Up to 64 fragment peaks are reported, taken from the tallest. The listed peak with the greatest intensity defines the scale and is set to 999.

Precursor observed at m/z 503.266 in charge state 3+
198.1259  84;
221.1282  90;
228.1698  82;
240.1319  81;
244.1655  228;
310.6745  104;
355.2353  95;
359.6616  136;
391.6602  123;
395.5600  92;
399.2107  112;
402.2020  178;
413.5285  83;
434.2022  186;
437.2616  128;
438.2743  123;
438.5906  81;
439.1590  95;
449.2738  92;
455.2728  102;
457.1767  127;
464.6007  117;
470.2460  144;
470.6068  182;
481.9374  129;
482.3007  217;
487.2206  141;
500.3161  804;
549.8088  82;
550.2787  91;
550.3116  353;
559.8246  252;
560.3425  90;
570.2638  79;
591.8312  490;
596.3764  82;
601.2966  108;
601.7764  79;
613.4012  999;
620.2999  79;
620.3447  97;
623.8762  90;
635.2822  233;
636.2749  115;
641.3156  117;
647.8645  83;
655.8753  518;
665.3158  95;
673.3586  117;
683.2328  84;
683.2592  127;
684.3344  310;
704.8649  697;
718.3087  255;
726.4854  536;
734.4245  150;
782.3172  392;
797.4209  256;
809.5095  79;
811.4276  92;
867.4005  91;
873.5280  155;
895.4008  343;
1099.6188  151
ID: VKT(ph)PEM(ox)IIQKPK - secure, 99%
PTMs: phosphorylation on T3 and oxidation on M6
Chemical formula: C64H115N16O21PS
Calculated monoisotopic mass: 1506.7881 Da
Bond coverage: 8 of 11
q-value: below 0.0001
Taxon: Homo sapiens
Neutral mass: 1506.776 Da
Stretches of unproven order: P4-E5, Q9-K10, P11-K12
Peaks accounted for: y2 (244.1655) | y4 (500.3161) | y5 (613.4012) | y6 (726.4854) | y7 (873.5280) | y7^2 (437.2616) | y9 (1099.6188) | y9^2 (550.3116) | y11^2 (704.8649) | y11^3 (470.2460) | b2 (228.1698) | b5 (635.2822) | b6 (782.3172) | b6^2 (391.6602) | b7 (895.4008) | y3-NH3 (355.2353) | y5-NH3 (596.3764) | y10-H3PO4^2 (591.8312) | y11-H3PO4^2 (655.8753) | b6-H3PO4 (684.3344) | b7-H3PO4 (797.4209) | b7-H3PO4^2 (399.2107) | a7 (867.4005) | parent-H3PO4^3 (470.6068) | parent-CH4SO^3 (481.9374) | internal PEM(ox)I (487.2206)

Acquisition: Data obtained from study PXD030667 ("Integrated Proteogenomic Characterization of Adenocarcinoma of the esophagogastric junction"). The sample was sourced from Homo sapiens. Protein digestion was performed with trypsin. The peptides were measured on autoflex.